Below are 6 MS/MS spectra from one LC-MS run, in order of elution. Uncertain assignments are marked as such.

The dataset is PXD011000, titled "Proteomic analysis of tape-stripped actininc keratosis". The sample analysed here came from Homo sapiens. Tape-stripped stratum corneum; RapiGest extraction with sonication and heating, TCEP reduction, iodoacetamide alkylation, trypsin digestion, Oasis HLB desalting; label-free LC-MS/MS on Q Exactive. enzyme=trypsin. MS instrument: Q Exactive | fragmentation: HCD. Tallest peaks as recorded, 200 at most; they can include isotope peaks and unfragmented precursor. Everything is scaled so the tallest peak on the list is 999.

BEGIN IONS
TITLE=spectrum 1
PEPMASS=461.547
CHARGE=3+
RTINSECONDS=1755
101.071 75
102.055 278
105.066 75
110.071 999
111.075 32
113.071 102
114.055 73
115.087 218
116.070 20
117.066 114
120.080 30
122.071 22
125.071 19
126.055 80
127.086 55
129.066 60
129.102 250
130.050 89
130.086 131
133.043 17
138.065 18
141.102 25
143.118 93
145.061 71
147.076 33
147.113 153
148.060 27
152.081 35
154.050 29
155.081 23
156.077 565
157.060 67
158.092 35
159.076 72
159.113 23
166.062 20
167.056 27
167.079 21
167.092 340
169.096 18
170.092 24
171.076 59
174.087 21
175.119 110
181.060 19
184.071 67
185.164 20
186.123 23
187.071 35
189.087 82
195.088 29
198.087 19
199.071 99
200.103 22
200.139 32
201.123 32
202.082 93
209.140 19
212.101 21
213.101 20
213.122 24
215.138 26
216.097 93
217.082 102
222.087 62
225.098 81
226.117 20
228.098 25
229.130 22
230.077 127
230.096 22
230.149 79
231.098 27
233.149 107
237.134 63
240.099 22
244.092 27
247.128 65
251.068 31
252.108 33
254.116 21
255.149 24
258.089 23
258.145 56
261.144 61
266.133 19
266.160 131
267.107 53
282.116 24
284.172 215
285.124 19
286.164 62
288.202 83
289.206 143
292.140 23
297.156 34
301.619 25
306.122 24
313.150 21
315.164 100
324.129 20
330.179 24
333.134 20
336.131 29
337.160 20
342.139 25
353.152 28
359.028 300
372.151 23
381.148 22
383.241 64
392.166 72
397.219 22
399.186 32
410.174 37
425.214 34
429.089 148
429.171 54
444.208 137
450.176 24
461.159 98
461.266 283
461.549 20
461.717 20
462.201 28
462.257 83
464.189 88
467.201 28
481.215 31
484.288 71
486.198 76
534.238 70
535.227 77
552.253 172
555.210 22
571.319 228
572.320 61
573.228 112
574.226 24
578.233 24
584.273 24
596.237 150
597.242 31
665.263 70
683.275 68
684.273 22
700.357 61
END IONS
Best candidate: SQH[Carbamidomethyl]GESESTVHK (low, 60%); else SQHGE[Carbamidomethyl]SESTVHK (very low, 10%)
Identified fragments, assuming the first:
101.071  imm Q
102.055  imm E
110.071  imm H
111.075  imm H 13C
129.102  y1-H2O
130.086  y1-NH3
147.113  y1
198.087  b2-H2O
199.071  b2-NH3
216.097  b2
225.098  b4-H2O(2+)
266.160  y2-H2O
284.172  y2
286.164  y5(2+)
333.134  b6-H2O(2+)
342.139  b6(2+)
381.148  int H[Carbamidomethyl]GE
383.241  y3
392.166  b3-H2O
410.174  b3
425.214  int STVH
450.176  b8(2+)
461.549  precursor(3+)
467.201  b4
484.288  y4
571.319  y5
572.320  y5 13C
578.233  b5-H2O
584.273  y10(2+)
596.237  b5
597.242  b5 13C
665.263  b6-H2O
683.275  b6
684.273  b6 13C
700.357  y6

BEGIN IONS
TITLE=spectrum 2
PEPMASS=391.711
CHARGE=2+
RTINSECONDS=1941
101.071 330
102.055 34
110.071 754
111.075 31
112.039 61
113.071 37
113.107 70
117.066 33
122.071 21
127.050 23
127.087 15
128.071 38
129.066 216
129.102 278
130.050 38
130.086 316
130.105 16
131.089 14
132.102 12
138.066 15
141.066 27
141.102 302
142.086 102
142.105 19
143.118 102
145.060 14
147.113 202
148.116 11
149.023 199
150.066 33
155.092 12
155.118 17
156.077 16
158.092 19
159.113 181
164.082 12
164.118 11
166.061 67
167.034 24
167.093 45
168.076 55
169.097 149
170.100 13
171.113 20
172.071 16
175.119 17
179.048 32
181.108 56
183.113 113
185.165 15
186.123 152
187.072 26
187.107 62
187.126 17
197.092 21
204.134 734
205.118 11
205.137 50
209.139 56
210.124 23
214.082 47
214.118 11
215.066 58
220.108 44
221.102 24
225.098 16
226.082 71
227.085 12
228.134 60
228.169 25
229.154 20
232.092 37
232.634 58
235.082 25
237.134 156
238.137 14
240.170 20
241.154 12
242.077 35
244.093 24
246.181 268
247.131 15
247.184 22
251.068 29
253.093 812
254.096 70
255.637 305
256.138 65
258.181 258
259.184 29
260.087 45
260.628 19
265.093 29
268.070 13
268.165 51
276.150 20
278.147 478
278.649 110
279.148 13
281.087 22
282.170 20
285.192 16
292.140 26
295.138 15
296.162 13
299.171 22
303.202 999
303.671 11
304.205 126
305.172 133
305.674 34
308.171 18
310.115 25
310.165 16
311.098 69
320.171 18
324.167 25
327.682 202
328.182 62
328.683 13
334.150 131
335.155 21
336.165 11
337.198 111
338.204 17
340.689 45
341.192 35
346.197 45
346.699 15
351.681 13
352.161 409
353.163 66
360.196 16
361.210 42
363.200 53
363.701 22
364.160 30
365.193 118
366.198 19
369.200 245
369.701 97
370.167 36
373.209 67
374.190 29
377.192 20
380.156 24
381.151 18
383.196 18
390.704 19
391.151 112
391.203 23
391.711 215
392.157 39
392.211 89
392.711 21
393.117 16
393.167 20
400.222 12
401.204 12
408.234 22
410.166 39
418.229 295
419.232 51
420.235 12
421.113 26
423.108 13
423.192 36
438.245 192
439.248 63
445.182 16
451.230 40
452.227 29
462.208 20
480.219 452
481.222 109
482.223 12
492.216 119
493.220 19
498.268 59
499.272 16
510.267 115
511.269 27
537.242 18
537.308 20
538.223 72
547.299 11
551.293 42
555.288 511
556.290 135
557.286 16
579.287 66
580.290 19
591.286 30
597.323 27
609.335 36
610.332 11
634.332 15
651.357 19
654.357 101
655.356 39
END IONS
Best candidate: unassigned

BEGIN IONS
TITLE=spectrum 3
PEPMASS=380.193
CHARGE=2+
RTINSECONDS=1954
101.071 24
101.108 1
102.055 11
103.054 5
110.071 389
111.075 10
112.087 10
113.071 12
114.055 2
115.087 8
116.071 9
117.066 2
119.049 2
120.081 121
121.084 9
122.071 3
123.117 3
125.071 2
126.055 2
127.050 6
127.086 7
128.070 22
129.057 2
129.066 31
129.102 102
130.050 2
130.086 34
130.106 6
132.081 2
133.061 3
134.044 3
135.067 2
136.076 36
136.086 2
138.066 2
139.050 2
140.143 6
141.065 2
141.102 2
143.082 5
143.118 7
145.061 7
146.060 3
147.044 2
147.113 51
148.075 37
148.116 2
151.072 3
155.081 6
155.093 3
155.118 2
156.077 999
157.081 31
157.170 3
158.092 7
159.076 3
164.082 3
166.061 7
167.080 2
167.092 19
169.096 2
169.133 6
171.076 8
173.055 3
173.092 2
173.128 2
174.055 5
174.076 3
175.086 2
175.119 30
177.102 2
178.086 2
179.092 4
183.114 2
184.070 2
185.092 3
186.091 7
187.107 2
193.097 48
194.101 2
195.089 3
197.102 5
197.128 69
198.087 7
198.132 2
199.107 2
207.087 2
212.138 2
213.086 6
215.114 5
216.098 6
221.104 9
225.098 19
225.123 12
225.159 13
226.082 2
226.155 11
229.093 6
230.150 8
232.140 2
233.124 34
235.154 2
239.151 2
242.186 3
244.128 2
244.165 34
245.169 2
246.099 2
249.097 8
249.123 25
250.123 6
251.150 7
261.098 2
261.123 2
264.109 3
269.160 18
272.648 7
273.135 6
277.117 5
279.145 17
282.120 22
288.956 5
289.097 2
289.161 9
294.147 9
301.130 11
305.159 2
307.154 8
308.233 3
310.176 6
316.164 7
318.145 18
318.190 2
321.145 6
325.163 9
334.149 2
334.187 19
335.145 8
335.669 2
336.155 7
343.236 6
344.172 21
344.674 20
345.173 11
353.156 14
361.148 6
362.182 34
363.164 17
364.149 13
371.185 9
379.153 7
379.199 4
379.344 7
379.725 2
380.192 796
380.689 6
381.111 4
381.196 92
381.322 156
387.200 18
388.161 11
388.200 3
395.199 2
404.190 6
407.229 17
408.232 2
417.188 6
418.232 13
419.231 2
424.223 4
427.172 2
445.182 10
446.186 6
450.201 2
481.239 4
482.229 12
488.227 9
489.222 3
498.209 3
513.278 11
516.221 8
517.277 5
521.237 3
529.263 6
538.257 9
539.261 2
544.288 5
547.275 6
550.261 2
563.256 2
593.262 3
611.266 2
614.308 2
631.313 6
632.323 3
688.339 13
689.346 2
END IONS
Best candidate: AGSHYPK (moderate, 70%)
Identified fragments:
101.071  a2
101.108  imm K
110.071  imm H
111.075  imm H 13C
129.066  b2
129.102  y1-H2O
130.086  y1-NH3
130.106  y1-H2O 13C
136.076  imm Y
147.113  y1
148.116  y1 13C
198.087  b3-H2O
216.098  b3
226.155  y2-H2O
244.165  y2
245.169  y2 13C
264.109  int GSH-H2O
272.648  y4(2+)
282.120  int GSH
307.154  y5-H2O(2+)
316.164  y5(2+)
325.163  a4
335.145  b4-H2O
335.669  y6-H2O(2+)
353.156  b4
371.185  precursor-H2O(2+)
380.192  precursor(2+)
388.161  int SHY
407.229  y3
408.232  y3 13C
445.182  int GSHY
446.186  int GSHY 13C
488.227  a5
498.209  b5-H2O
516.221  b5
544.288  y4
631.313  y5
688.339  y6
689.346  y6 13C

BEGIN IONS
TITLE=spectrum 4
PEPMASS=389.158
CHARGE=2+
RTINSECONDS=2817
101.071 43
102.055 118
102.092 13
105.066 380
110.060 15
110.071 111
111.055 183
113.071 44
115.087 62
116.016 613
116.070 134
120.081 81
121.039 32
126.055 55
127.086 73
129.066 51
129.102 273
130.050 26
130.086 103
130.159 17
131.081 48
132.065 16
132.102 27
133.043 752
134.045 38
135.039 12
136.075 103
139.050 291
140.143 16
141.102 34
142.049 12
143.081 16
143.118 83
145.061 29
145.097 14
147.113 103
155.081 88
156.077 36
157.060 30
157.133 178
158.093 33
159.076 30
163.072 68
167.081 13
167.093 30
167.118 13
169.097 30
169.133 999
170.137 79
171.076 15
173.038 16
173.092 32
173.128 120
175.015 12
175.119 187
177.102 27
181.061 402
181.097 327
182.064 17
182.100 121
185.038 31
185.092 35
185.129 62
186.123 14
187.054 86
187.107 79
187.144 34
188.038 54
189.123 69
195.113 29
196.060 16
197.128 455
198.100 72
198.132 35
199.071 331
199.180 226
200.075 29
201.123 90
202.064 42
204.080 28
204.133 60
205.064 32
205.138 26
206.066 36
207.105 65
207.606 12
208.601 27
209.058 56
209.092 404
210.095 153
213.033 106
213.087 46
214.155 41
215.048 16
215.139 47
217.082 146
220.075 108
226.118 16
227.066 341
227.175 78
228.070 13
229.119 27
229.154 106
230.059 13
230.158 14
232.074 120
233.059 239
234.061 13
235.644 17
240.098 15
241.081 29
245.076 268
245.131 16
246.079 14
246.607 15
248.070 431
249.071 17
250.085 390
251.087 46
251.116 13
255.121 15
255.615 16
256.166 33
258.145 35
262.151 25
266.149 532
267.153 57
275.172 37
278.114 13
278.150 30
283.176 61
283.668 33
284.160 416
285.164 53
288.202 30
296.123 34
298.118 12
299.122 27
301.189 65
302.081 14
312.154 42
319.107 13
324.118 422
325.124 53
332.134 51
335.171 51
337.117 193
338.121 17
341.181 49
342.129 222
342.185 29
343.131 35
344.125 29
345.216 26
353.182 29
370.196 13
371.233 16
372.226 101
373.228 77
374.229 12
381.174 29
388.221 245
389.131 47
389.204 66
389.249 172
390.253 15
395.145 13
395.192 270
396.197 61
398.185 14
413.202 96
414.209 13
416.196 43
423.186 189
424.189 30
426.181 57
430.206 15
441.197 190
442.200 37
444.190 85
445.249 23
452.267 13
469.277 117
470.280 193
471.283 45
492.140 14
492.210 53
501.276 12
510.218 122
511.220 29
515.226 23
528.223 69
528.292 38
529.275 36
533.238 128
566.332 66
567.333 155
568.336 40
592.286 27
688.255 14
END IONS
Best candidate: EDPVSC[Carbamidomethyl]A (high, 90%)
Intensity explained: 22%
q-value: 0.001
From protein: Caspase-14 (CASP14, P31944)
Protein positions: 76-82
Organism: Homo sapiens
Identified fragments:
102.055  a1
133.043  imm C(cam)
134.045  imm C(cam) 13C
217.082  a2
227.066  b2-H2O
228.070  b2-H2O 13C
232.074  y2-H2O
245.076  b2
246.079  b2 13C
250.085  y2
251.087  y2 13C
319.107  y3-H2O
324.118  b3-H2O
325.124  b3-H2O 13C
337.117  y3
338.121  y3 13C
342.129  b3
343.131  b3 13C
413.202  a4
414.209  a4 13C
423.186  b4-H2O
424.189  b4-H2O 13C
441.197  b4
442.200  b4 13C
510.218  b5-H2O
511.220  b5-H2O 13C
515.226  y5-H2O
533.238  y5
688.255  b6

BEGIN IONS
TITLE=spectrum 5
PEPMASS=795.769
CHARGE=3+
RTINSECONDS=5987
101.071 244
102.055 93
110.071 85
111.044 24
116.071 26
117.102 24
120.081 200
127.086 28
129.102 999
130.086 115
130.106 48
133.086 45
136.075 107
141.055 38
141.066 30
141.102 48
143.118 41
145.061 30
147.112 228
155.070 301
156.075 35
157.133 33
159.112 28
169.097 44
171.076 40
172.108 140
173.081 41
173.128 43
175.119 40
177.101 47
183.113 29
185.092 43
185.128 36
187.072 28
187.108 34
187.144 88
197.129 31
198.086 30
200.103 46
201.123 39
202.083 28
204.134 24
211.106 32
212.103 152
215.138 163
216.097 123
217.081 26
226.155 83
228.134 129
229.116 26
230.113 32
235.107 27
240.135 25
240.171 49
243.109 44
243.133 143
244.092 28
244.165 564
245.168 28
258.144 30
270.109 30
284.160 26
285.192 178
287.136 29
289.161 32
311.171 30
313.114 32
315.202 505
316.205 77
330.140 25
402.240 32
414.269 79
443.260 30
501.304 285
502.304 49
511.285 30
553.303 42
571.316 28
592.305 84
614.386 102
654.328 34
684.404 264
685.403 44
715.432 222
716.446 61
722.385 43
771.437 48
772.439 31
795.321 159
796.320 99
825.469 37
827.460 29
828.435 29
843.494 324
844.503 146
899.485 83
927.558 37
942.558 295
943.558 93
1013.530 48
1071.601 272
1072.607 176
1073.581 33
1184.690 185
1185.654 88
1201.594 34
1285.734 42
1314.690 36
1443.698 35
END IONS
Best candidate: [Carbamidomethyl]-VKGTAGLSQNSTLEVQTLSVAPK (moderate, 70%)
Identified fragments:
101.071  imm Q
102.055  imm E
129.102  a1
130.086  y1-NH3
130.106  a1 13C
141.102  int AP-CO
147.112  y1
159.112  int SV-CO
169.097  int AP
173.128  int LS-CO
183.113  int LS-H2O
187.108  int SV
187.144  int TL-CO
197.129  int TL-H2O
198.086  int SQ-H2O
201.123  int LS
202.083  int NS
211.106  int EV-H2O
212.103  int QT-H2O
215.138  int TL
216.097  int SQ
226.155  y2-H2O
228.134  int VQ
229.116  int EV
230.113  int QT
240.135  int GLS-H2O
243.109  int QN
243.133  int LE
244.165  y2
245.168  y2 13C
258.144  int GLS
285.192  b2
287.136  int GTAG
315.202  y3
316.205  y3 13C
330.140  int SQN
414.269  y4
443.260  b4
501.304  y5
502.304  y5 13C
553.303  b6-H2O
571.316  b6
592.305  b12-H2O(2+)
614.386  y6
684.404  b7
685.403  b7 13C
715.432  y7
722.385  b14(2+)
771.437  b8
772.439  b8 13C
825.469  y8-H2O
843.494  y8
844.503  y8 13C
899.485  b9
942.558  y9
943.558  y9 13C
1013.530  b10
1071.601  y10
1072.607  y10 13C
1184.690  y11
1201.594  b12
1285.734  y12
1314.690  b13

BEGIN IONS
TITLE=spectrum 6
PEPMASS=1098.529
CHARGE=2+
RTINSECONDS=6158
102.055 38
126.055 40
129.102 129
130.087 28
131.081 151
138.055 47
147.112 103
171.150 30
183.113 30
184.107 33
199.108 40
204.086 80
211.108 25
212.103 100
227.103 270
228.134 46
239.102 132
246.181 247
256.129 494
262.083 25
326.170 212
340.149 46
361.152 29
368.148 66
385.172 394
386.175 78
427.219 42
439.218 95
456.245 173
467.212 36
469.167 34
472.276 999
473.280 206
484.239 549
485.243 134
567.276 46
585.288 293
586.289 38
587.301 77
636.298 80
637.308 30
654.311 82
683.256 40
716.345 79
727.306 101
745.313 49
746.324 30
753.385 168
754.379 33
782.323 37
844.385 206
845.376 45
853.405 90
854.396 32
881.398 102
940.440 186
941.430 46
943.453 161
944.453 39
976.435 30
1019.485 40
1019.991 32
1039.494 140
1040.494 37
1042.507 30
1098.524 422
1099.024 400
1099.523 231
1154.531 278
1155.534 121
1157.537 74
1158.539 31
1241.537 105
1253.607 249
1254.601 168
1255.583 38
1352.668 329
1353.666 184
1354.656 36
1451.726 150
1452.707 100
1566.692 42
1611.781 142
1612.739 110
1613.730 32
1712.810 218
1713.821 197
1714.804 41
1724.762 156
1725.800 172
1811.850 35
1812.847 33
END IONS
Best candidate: [Carbamidomethyl]-TPEVTC[Carbamidomethyl]VVVDVSHEDPEVK (moderate, 75%)
Identified fragments:
102.055  imm E
129.102  y1-H2O
130.087  y1-NH3
131.081  a1
147.112  y1
199.108  int PE-CO
227.103  int PE
228.134  a2
246.181  y2
256.129  b2
262.083  int TC[Carbamidomethyl]
326.170  int PEV
361.152  int VTC[Carbamidomethyl]
385.172  b3
386.175  b3 13C
427.219  int PEVT
456.245  a4
469.167  int SHED
472.276  y4
473.280  y4 13C
484.239  b4
485.243  b4 13C
567.276  b5-H2O
585.288  b5
586.289  b5 13C
587.301  y5
716.345  y6
727.306  b6-H2O
745.313  b6
844.385  b7
853.405  y7
940.440  y8
943.453  b8
944.453  b8 13C
1019.485  y18(2+)
1019.991  y18(2+) 13C
1039.494  y9
1040.494  y9 13C
1042.507  b9
1098.524  precursor(2+)
1099.024  precursor(2+) 13C
1099.523  precursor(2+) 13C2
1154.531  y10
1155.534  y10 13C
1157.537  b10
1158.539  b10 13C
1253.607  y11
1254.601  y11 13C
1352.668  y12
1353.666  y12 13C
1451.726  y13
1611.781  y14
1712.810  y15
1713.821  y15 13C
1724.762  b15
1811.850  y16
1812.847  y16 13C